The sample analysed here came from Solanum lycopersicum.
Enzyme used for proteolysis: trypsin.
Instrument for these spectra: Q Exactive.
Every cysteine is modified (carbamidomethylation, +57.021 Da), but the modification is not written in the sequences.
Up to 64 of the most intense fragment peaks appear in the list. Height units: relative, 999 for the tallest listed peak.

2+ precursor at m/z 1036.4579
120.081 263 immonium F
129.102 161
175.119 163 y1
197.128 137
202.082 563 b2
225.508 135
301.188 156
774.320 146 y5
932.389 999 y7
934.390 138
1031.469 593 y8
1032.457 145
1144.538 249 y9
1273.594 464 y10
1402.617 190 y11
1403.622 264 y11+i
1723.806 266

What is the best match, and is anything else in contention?
- SNFSSFEELVSACYFER	99%

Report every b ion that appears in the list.
b2.

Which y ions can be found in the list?
y1, y5, y7, y8, y9, y10 and y11.

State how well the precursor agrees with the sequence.
Referenced to the computed m/z of 1036.4569, the error is +0.9 ppm.